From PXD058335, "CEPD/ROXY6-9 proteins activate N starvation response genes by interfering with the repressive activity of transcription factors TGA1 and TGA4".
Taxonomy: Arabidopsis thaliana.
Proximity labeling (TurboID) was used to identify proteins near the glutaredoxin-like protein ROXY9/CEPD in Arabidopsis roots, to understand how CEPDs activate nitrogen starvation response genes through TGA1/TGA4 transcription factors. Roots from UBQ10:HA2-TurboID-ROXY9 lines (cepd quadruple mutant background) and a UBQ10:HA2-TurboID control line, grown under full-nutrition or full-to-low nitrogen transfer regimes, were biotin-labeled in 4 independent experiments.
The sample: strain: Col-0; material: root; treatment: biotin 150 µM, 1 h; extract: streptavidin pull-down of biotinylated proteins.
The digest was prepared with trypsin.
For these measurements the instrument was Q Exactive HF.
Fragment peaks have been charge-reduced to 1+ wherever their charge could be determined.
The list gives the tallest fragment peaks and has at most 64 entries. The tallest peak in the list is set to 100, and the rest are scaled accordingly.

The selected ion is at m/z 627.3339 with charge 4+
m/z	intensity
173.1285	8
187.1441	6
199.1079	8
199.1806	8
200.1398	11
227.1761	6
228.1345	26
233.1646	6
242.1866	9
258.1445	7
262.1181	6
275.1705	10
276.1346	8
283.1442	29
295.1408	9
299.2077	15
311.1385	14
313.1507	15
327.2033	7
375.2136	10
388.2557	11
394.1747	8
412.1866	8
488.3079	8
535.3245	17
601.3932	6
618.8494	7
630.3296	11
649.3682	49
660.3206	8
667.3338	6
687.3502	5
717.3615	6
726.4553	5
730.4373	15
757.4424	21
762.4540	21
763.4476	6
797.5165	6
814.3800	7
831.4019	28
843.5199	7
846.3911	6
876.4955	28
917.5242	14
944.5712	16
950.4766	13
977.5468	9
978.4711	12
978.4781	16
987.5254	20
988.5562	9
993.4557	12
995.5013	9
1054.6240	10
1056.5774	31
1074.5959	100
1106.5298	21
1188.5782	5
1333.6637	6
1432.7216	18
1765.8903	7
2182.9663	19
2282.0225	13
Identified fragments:
| m/z | ion |
|---|---|
| 275.1705 | y2 +QK |
| 388.2557 | y3 +L |
| 535.3245 | y4 +F |
| 649.3682 | y5 +N |
| 762.4540 | y6 +I |
| 876.4955 | y7 +N |
| 977.5468 | y8 +T |
| 1074.5959 | y9 +P |
| 242.1866 | b2 +LK |
| 630.3296 | b5 +DC(cam)L |
| 717.3615 | b6 +S |
| 831.4019 | b7 +N |
| 978.4711 | b8 +F |
| 1106.5298 | b9 +Q |
| 1333.6637 | b12 +VAG |
| 667.3338 | b12^2 |
| 1432.7216 | b13 +V |
| 258.1445 | y2-17 |
| 1056.5774 | y9-18 |
| 814.3800 | b7-17 |
| 1188.5782 | b10-17 |
| 950.4766 | a8 |
| 199.1079 | int PT |
| 200.1398 | int QV-28 |
| 228.1345 | int QV |
| 262.1181 | int NF |
| 276.1346 | int FQ |
| 295.1408 | int PTN-18 |
| 313.1507 | int PTN |
| 327.2033 | int VAGV |
| 687.3502 | int PTNINF |
Peptide call: LKDC(cam)LSNFQVAGVPTNINFLQK
Probability: 99%
Close rivals: none
Formula: C112H180N30O33S
Mass error: +0.6 ppm
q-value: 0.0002
Observed mass: 2505.306 Da
Order not fixed by the main ion series: L1-K2, D3-L5, V10-G12, Q21-K22